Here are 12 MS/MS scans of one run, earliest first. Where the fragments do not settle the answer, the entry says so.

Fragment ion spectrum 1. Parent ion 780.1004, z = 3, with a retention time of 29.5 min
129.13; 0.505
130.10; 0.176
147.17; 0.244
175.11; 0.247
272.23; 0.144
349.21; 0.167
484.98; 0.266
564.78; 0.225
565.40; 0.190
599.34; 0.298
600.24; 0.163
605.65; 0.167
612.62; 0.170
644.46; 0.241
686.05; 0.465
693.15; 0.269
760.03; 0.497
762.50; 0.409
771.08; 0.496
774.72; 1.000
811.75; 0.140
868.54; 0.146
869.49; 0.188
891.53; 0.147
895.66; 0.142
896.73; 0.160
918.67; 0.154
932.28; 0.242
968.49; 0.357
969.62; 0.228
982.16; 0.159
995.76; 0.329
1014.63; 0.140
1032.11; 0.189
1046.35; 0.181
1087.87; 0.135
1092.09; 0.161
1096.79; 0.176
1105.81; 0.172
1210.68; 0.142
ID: RKGVEGLIDIENPNRVAQTTK, 90%
Mods: none; Monoisotopic mass: 2337.2765 Da
Peak identities:
  129.13 a1 or y1-H2O
  686.05 y12^2
  968.49 b9
  995.76 b18^2
  599.34 a6
  484.98 b9^2
  175.11 y3^2
  147.17 y1
  969.62 b9 M+1
  564.78 y10^2 or b15^3
  1046.35 b19^2
  1096.79 b20^2
  349.21 y3
  605.65 b11^2
  1092.09 y20^2
  1210.68 b11
  1014.63 y9
  1087.87 b20-H2O^2

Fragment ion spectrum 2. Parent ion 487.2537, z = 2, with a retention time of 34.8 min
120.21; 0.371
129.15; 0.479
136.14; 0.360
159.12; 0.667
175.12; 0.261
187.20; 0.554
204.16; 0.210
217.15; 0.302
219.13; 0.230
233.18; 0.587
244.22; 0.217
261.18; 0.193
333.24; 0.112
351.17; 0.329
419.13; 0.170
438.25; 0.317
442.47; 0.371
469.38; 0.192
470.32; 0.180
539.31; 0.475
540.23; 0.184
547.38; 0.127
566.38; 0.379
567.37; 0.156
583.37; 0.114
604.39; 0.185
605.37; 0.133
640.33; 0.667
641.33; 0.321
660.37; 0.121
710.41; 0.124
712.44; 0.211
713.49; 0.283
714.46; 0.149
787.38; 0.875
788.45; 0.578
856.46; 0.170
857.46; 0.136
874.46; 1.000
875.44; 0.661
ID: VSFTTSFGK, 99%
Mods: none; Monoisotopic mass: 972.4916 Da
Peak identities:
  874.46 y8
  787.38 y7
  159.12 a2
  640.33 y6
  875.44 y8 M+1
  788.45 y7 M+1
  187.20 b2
  129.15 y1-H2O
  539.31 y5
  120.21 imm(F)
  351.17 y3
  641.33 y6 M+1
  438.25 y4
  204.16 y2
  261.18 y5-H2O^2
  540.23 y5 M+1
  856.46 y8-H2O
  333.24 y3-H2O

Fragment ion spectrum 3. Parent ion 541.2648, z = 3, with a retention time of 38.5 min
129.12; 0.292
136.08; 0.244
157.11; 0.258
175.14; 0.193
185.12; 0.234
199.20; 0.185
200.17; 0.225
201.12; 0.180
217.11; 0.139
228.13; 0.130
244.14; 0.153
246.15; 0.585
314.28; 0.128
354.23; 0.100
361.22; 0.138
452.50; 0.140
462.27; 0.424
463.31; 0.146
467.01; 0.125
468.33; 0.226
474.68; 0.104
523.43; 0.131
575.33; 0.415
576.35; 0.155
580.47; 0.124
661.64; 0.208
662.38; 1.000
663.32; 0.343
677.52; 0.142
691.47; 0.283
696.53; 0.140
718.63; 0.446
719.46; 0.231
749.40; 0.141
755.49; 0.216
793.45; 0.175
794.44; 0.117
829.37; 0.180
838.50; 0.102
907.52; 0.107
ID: INGTVTENMSLTDAR, 99%
Mods: none; Monoisotopic mass: 1620.7777 Da
Peak identities:
  662.38 y6
  246.15 y2
  462.27 y4
  575.33 y5
  663.32 y6 M+1
  157.11 y1-H2O
  468.33 b5-NH3
  200.17 a2
  175.14 y1
  829.37 b8
  793.45 y7
  576.35 y5 M+1
  463.31 y4 M+1
  361.22 y3
  228.13 b2
  794.44 y7 M+1
  907.52 y8

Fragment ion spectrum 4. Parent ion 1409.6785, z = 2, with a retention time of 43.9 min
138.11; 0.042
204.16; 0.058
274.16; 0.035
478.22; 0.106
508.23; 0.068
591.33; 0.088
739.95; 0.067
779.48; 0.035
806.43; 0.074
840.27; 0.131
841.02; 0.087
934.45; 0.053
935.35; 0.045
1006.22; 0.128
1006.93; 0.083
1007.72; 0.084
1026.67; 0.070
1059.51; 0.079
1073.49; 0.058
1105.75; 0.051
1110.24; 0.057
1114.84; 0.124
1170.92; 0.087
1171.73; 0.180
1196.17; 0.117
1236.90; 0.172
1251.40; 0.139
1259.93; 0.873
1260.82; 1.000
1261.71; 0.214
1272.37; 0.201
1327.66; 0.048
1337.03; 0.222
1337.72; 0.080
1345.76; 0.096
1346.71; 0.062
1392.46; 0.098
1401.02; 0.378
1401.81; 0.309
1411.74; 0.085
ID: EKHLAAENRLTEMETMQSQLMAEK, 90%
Mods: none; Monoisotopic mass: 2817.3459 Da
Peak identities:
  1401.02 p-H2O^2
  1272.37 b22^2 or y22-H2O^2
  1236.90 b21^2
  1114.84 b19^2
  478.22 y4
  591.33 y5
  1006.93 b17^2
  806.43 y7
  508.23 b4
  934.45 y8
  779.48 b7

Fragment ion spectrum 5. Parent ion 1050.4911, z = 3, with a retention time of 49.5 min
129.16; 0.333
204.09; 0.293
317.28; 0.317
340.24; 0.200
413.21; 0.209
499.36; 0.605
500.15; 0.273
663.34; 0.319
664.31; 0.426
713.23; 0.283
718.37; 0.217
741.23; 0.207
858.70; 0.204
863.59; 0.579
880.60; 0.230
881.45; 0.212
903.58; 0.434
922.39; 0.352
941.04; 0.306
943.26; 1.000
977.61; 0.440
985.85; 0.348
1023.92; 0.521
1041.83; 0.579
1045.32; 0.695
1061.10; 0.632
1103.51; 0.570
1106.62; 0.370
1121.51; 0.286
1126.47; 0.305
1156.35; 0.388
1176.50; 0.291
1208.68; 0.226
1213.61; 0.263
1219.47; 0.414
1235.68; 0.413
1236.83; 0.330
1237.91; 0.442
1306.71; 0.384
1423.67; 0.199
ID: MSHSSSGSAALSPGEEAEQAETSSIQSSVLGK, 90%
Mods: none; Monoisotopic mass: 3148.4466 Da
Peak identities:
  1103.51 b12
  1023.92 y20^2
  1235.68 y12
  1306.71 y13
  1106.62 y11
  922.39 b19^2
  129.16 y1-H2O
  1236.83 y12 M+1
  317.28 y3
  204.09 y2
  718.37 y7
  858.70 b18^2

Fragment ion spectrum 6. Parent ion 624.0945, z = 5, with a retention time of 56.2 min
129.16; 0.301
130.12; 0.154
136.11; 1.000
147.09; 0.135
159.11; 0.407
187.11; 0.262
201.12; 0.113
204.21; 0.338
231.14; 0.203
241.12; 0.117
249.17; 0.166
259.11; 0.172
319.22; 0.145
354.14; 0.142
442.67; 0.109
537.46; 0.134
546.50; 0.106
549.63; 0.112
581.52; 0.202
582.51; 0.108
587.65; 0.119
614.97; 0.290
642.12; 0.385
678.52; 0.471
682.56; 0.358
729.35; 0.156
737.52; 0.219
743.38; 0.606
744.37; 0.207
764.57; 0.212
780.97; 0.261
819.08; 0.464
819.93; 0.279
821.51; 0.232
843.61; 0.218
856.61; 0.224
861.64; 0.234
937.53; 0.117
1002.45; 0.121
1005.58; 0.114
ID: EELYQNLTREQADYCVSHMKPYVDGK, 99%
Mods: none; Monoisotopic mass: 3115.4379 Da
Peak identities:
  136.11 imm(Y)
  743.38 y19^3
  678.52 y6
  819.08 y21^3
  682.56 y12^2
  204.21 y2
  129.16 y1-H2O
  780.97 y20^3
  861.64 y22^3
  821.51 y14^2
  231.14 a2
  581.52 y5 or y10^2
  259.11 b2
  319.22 y3
  354.14 b3-H2O
  147.09 y1
  937.53 y8
  241.12 b2-H2O

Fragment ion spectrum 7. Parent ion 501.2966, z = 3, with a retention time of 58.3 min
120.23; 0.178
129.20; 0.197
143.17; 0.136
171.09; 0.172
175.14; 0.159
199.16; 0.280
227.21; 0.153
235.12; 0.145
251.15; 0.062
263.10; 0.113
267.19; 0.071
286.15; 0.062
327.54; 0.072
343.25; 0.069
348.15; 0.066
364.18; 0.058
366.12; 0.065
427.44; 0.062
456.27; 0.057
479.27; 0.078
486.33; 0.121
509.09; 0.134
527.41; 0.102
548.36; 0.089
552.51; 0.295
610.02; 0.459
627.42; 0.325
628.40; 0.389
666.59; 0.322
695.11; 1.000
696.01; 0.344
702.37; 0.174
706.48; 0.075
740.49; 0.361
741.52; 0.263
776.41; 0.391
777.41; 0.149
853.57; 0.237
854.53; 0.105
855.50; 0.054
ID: LGLDSYLLKPVQR, 99%
Mods: none; Monoisotopic mass: 1500.8664 Da
Peak identities:
  695.11 y12^2
  610.02 y10^2
  740.49 y6
  627.42 y5
  666.59 y11^2
  552.51 y9^2
  853.57 y7
  171.09 b2
  175.14 y1
  143.17 a2
  509.09 y8^2
  486.33 b5
  854.53 y7 M+1
  267.19 b3-NH3
  427.44 y7^2
  286.15 y2-NH3

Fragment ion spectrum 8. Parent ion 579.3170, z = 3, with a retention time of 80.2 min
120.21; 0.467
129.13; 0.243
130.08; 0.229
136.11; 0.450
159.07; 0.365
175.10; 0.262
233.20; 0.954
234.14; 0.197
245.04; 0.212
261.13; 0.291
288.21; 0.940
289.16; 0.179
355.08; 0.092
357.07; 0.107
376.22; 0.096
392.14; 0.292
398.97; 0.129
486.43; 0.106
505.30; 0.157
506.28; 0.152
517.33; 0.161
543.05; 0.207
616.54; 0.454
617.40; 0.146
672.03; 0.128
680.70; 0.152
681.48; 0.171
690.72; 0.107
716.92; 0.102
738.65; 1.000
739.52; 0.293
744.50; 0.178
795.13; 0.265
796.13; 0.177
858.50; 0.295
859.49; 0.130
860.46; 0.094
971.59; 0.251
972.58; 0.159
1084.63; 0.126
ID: FLDEFLLNKVNDLR, 99%
Mods: none; Monoisotopic mass: 1734.9305 Da
Peak identities:
  738.65 y12^2
  233.20 a2
  288.21 y2
  120.21 imm(F)
  616.54 y10^2
  858.50 y7
  261.13 b2
  795.13 y13^2
  175.10 y1
  971.59 y8
  543.05 y9^2
  744.50 y6
  517.33 y4
  972.58 y8 M+1
  505.30 b4
  859.49 y7 M+1
  672.03 y11-H2O^2
  1084.63 y9
  486.43 y8^2
  376.22 b3

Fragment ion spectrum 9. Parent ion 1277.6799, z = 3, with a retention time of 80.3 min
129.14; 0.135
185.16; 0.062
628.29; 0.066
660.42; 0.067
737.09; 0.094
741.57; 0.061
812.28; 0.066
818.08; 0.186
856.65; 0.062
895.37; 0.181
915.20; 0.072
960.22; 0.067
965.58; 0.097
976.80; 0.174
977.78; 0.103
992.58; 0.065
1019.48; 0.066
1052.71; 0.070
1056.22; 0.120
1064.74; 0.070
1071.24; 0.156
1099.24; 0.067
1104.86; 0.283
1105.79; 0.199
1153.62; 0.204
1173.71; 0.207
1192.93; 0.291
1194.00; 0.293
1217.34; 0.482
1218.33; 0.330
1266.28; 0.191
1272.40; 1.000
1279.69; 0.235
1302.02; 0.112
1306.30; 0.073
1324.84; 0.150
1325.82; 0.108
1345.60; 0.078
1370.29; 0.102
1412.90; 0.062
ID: ALEKGLEILTDMSRPVQLSDRETLLNSATTSLNSK, 60%
Peak identities:
  1173.71 y32^3
  818.08 y15^2
  1324.84 y24^2
  129.14 y1-H2O
  1099.24 b20^2
  628.29 b17^3
  185.16 b2
  741.57 b7

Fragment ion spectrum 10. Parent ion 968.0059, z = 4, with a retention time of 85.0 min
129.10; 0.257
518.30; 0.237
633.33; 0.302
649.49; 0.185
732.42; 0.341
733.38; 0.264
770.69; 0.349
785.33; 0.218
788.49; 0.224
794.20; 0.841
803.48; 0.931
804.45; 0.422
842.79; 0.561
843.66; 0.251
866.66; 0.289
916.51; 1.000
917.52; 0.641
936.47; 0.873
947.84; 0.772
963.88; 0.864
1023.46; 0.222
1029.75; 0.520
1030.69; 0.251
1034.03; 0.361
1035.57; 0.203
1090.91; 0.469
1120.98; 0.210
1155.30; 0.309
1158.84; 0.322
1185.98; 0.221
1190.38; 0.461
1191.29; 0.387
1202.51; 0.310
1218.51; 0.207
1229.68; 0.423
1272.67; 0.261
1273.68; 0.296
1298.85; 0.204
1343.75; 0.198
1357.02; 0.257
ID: KHEDFDKAINVQEEKIAALQAFADQLIAVDHYAK, 90%
Mods: none; Monoisotopic mass: 3867.9796 Da
Peak identities:
  916.51 y8
  803.48 y7
  963.88 p-H2O^4
  947.84 b25^3
  917.52 y8 M+1
  842.79 b22^3 or b14^2
  1029.75 y19^2 or y9
  1090.91 b19^2
  1190.38 b21^2
  804.45 y7 M+1
  1034.03 b18^2
  732.42 y6
  633.33 y5
  866.66 b23^3
  1272.67 y11
  129.10 y1-H2O
  1357.02 b24^2
  518.30 y4
  1120.98 y30^3
  1343.75 y12
  649.49 b11^2

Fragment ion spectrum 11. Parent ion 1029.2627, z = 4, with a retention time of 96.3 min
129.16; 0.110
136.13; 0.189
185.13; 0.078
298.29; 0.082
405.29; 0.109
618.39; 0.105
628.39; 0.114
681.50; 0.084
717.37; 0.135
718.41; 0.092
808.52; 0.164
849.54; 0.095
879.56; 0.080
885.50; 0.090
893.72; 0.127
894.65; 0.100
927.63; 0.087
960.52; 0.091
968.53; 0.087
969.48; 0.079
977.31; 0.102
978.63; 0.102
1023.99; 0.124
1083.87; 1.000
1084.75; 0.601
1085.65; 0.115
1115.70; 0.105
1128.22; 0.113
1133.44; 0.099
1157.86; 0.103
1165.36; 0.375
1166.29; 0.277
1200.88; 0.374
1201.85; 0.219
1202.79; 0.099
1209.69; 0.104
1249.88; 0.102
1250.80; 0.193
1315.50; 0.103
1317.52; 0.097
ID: KLYPSESYLQNYEVAYPDCSPVHLISEASLVDLNTR, 90%
Mods: none; Monoisotopic mass: 4113.0041 Da
Peak identities:
  1083.87 y20^2
  1165.36 y21^2
  1200.88 y22^2
  136.13 imm(Y)
  808.52 b13^2
  717.37 y6
  893.72 b15^2
  1023.99 b17^2
  405.29 b3
  618.39 y5
  1209.69 b10
  1317.52 y12
  968.53 b8

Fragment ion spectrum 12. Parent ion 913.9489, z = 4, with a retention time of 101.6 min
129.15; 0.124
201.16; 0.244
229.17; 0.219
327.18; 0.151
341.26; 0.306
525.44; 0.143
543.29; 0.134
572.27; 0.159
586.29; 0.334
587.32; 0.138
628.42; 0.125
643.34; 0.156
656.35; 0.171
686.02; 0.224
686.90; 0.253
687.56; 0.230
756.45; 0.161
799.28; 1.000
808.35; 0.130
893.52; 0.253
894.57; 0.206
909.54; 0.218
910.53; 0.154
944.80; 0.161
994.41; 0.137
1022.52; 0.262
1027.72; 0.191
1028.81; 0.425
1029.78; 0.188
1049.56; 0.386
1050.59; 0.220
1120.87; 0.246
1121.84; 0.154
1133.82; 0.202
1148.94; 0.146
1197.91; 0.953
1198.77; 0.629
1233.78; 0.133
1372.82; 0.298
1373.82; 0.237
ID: DLMGGSLPNDMQPGPSPESEAGLPLLGVGMIHNPPK, 90%
Mods: none; Monoisotopic mass: 3651.7735 Da
Peak identities:
  1197.91 y24^2
  1028.81 y20^2
  1049.56 y10
  341.26 y3
  1372.82 y13
  686.90 y13^2
  893.52 y8
  1120.87 y22^2
  201.16 a2
  1373.82 y13 M+1
  686.02 y20^3
  1050.59 y10 M+1
  229.17 b2
  909.54 p-H2O^4
  656.35 b7-H2O
  1148.94 y23^2
  525.44 y10^2
  543.29 b6-H2O
  129.15 y1-H2O

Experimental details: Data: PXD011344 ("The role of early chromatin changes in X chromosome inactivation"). The sample was prepared from Mus musculus. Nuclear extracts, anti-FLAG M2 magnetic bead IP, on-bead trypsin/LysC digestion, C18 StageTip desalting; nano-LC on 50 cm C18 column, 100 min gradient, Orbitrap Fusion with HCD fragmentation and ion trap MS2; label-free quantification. Sample details: strain: TX1072 female embryonic stem cell line or derived clone; material: embryonic stem cell nuclear extract; extract: anti-FLAG immunoprecipitation, on-bead digest. The protease here was trypsin. Setup: Orbitrap Fusion, HCD. MS2 resolution: low (0.5 m/z tolerance).